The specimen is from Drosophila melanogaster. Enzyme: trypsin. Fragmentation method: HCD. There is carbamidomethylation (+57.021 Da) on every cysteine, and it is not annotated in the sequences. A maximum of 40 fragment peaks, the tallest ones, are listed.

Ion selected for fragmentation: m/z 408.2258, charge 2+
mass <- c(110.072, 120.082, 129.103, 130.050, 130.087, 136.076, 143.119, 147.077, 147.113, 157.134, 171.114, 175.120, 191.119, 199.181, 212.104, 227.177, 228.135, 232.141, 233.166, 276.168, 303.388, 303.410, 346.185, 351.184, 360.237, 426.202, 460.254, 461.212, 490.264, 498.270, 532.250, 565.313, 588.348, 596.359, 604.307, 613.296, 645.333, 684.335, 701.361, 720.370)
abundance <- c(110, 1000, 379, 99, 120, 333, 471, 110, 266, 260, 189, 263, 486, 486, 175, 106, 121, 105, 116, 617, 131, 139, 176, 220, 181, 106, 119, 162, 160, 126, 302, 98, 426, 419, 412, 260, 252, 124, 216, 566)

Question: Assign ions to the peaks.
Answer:
| m/z | ion |
|---|---|
| 175.120 | y1 +R |
| 232.141 | y2 +G |
| 346.185 | y3 +N |
| 461.212 | y4 +D |
| 532.250 | y5 +A |
| 645.333 | y6 +L |
| 171.114 | b2 +GL |
| 143.119 | a2 |

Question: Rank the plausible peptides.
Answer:
1. GLLADNGR | confident

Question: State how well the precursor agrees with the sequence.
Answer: Using the theoretical m/z of 408.2221, one obtains an error of +9.0 ppm.